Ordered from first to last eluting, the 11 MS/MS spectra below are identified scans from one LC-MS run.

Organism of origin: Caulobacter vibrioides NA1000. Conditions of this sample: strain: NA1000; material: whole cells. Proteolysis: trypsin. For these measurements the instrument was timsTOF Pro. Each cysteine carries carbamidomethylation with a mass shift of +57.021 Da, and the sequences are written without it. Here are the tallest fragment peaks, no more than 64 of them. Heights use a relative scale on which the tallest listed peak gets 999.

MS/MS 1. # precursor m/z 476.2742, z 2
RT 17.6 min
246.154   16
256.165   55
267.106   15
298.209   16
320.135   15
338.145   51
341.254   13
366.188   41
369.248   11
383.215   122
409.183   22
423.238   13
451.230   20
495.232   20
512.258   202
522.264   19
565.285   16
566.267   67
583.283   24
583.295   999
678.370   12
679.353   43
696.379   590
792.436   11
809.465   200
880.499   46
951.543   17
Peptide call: AALIAEHAR, probability 0.99
Matched intensity: 97%
What each peak is: 246.154: y2, 256.165: b3, 267.106: internal EH, 320.135: internal AEH-H2O, 338.145: internal AEH, 341.254: a4, 366.188: y3-NH3, 369.248: b4, 383.215: y3, 409.183: internal AEHA, 451.230: internal IAEH, 495.232: y4-NH3, 512.258: y4, 565.285: y5-H2O, 566.267: y5-NH3, 583.295: y5, 678.370: y6-H2O, 679.353: y6-NH3, 696.379: y6, 792.436: y7-NH3, 809.465: y7, 880.499: y8, 951.543: precursor

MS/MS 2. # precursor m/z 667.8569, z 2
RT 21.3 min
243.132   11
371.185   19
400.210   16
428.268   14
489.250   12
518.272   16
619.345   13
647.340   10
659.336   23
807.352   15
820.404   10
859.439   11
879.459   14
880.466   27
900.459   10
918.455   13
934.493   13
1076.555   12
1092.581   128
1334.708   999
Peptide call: IEGRPYTTIER, probability 0.90
Matched intensity: 88%
What each peak is: 243.132: b2, 400.210: b7-H2O^2, 619.345: y5, 659.336: precursor-NH3^2, 879.459: y7, 900.459: b8-H2O, 918.455: b8, 1092.581: y9, 1334.708: precursor

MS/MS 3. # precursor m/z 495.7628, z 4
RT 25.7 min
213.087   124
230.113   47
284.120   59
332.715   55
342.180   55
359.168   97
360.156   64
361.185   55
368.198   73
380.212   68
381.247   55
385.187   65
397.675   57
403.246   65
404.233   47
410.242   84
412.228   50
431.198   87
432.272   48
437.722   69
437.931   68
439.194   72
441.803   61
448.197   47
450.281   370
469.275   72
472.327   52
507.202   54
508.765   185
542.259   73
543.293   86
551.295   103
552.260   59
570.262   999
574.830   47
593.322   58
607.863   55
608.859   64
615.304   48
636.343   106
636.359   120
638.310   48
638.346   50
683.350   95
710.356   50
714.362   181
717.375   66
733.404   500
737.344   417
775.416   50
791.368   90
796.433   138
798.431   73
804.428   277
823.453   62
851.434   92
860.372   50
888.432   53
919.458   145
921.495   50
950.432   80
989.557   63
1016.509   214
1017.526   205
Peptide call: LISDRPNPAPDAPADFRK, probability 0.90
Matched intensity: 29%
What each peak is: 359.168: internal SDR, 432.272: y3-H2O, 450.281: y3, 508.765: y9^2, 636.343: y5, 733.404: y6, 796.433: b7, 804.428: y7, 919.458: y8, 1016.509: y9

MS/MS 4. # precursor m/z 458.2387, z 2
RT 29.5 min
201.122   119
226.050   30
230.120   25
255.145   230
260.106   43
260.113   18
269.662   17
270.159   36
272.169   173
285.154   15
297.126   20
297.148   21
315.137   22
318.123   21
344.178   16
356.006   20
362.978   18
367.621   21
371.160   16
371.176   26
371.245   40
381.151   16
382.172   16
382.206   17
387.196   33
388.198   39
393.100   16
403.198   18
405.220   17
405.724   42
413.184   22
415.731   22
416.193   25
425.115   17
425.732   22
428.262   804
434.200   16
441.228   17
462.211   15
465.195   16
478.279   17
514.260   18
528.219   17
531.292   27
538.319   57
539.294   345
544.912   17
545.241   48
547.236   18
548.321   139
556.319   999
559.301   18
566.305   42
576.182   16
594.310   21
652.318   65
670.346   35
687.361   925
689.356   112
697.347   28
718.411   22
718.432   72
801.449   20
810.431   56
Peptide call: DLMQGVPR, probability 0.99
Matched intensity: 72%
What each peak is: 201.122: a2, 255.145: y2-NH3, 260.106: internal MQ, 272.169: y2, 285.154: internal QGV, 344.178: y6^2, 371.245: y3, 382.206: internal QGVP, 428.262: y4, 528.219: b5-NH3, 539.294: y5-NH3, 545.241: b5, 556.319: y5, 687.361: y6

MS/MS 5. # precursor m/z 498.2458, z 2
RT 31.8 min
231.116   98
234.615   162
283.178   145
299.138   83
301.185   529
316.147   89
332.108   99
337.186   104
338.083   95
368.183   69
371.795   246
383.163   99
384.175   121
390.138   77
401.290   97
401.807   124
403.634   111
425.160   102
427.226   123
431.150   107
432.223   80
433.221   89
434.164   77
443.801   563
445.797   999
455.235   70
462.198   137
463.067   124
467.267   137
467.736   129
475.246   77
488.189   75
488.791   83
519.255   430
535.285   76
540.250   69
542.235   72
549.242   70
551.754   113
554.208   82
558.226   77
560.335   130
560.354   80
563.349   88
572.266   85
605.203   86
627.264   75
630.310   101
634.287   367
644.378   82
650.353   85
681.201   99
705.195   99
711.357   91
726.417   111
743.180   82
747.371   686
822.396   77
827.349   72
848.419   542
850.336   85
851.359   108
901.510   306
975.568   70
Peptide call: FTLDSMPGK, probability 0.95
Matched intensity: 28%
What each peak is: 231.116: b2-H2O, 301.185: y3, 316.147: internal LDS, 432.223: y4, 519.255: y5, 634.287: y6, 747.371: y7, 848.419: y8

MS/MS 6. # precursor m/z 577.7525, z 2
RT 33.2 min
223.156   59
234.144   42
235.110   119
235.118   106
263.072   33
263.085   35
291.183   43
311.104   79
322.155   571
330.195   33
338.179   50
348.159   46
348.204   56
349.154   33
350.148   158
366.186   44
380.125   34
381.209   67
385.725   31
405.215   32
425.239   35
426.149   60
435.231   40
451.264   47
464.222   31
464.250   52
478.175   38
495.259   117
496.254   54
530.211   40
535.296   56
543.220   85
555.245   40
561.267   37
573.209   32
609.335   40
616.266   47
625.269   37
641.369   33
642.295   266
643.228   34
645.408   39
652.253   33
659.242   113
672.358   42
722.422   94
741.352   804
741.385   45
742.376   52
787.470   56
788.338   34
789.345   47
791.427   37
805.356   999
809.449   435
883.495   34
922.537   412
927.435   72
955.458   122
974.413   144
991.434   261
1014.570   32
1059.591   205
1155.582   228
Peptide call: YWYM(+15.99)NFSK, probability 0.99
Matched intensity: 49%
What each peak is: 234.144: y2, 322.155: a2, 350.148: b2, 381.209: y3, 495.259: y4, 625.269: y5-NH3, 642.295: y5, 741.352: y6-CH4SO, 788.338: y6-NH3, 805.356: y6, 927.435: y7-CH4SO, 974.413: y7-NH3, 991.434: y7

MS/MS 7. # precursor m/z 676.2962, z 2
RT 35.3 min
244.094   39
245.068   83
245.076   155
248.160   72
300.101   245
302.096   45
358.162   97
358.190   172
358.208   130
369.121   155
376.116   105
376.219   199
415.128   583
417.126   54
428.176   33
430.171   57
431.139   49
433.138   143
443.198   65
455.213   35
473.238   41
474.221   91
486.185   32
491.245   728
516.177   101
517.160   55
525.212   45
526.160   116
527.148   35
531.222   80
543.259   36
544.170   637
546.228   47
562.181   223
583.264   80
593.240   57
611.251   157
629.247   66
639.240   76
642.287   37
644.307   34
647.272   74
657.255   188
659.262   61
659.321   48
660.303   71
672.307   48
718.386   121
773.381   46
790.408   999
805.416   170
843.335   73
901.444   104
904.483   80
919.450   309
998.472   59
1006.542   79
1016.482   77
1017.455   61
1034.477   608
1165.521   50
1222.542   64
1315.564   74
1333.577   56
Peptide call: EGMDELWDQTK, probability 0.99
Matched intensity: 72%
What each peak is: 244.094: internal DQ, 245.076: internal DE, 248.160: y2, 300.101: b3-H2O, 358.162: internal DEL, 358.208: y3-H2O, 376.116: internal MDE, 376.219: y3, 415.128: b4-H2O, 430.171: internal WDQ, 433.138: b4, 473.238: y4-H2O, 474.221: y4-NH3, 491.245: y4, 531.222: internal WDQT, 543.259: internal LWDQ, 544.170: b5-H2O, 562.181: b5, 583.264: y9^2, 657.255: b6-H2O, 660.303: y5-NH3, 773.381: y6-NH3, 790.408: y6, 843.335: b7-H2O, 901.444: y7-H2O, 919.450: y7, 1017.455: y8-NH3, 1034.477: y8, 1165.521: y9, 1222.542: y10

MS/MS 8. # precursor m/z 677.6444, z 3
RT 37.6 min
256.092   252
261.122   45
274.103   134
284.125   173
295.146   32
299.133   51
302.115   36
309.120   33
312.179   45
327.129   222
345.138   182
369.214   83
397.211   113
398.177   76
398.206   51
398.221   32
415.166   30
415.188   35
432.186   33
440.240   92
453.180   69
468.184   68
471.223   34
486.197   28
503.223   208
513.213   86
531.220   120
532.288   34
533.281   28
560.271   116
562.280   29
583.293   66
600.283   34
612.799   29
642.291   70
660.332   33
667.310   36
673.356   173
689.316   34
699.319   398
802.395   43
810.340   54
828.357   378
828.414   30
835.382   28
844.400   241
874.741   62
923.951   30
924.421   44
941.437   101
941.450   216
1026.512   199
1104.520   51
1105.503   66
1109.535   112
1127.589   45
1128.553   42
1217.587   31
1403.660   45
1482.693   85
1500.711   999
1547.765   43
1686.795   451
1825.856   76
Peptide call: ADSAWPADLYLEGSDQHR, probability 0.99
Matched intensity: 70%
What each peak is: 256.092: b3-H2O, 274.103: b3, 284.125: internal PAD, 295.146: y2-NH3, 312.179: y2, 327.129: b4-H2O, 345.138: b4, 397.211: internal PADL, 440.240: y3, 468.184: internal SDQH, 471.223: y8^2, 503.223: a5, 513.213: b5-H2O, 531.220: b5, 560.271: internal PADLY, 600.283: y10-H2O^2, 642.291: y5, 673.356: internal PADLYL, 699.319: b7, 810.340: y7-H2O, 828.357: y7, 835.382: y14-NH3^2, 924.421: y8-NH3, 941.437: y8, 1104.520: y9, 1217.587: y10, 1403.660: y12, 1482.693: y13-H2O, 1500.711: y13, 1686.795: y14

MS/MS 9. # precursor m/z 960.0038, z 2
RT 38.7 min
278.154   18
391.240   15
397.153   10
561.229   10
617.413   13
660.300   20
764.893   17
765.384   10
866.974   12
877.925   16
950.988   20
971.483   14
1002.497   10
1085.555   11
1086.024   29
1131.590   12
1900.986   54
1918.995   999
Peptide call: WSGTEVKVDGQDLLIMK, probability 0.90
Matched intensity: 89%
What each peak is: 278.154: y2, 391.240: y3, 561.229: b5, 617.413: y5, 660.300: b6, 764.893: b14^2, 866.974: y16^2, 950.988: precursor-H2O^2, 1002.497: b9, 1131.590: y10, 1918.995: precursor

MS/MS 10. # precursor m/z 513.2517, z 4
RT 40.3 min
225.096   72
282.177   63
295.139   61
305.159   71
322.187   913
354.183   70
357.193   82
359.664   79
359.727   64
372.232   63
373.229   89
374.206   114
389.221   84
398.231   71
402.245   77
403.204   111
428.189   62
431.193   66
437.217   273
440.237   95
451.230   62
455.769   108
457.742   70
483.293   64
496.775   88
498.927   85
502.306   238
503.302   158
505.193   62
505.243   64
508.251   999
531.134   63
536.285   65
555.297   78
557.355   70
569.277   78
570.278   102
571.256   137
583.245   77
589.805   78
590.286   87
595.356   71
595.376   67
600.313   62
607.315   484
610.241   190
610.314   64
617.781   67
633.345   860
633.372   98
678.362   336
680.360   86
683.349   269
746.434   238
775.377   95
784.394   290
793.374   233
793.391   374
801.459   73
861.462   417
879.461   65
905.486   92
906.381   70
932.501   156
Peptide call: SHPCQIMADILTIEEHR, probability 0.90
Matched intensity: 11%
What each peak is: 225.096: b2, 440.237: y7-H2O^2, 496.775: y8-H2O^2, 589.805: y10-H2O^2, 610.241: b5, 683.349: y5, 784.394: y6, 879.461: y7-H2O
Apparently also in the isolation window: KPYLMIDAVADFR (3+, m/z 513.60): 322.187: y2, 389.221: b3, 437.217: y3, 502.306: b4, 508.251: y4, 633.345: b5

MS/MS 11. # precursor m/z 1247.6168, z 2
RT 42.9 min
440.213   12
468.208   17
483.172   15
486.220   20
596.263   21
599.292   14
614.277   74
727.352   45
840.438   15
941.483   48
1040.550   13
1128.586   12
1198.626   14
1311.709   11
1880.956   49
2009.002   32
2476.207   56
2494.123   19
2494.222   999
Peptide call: EGADIQPENQTLASVTIQNYFR, probability 0.90
Matched intensity: 92%
What each peak is: 468.208: b5-H2O, 486.220: b5, 596.263: b6-H2O, 599.292: y4, 614.277: b6, 727.352: y5, 840.438: y6, 941.483: y7, 1040.550: y8, 1198.626: y10, 1311.709: y11, 1880.956: y16, 2009.002: y17, 2494.222: precursor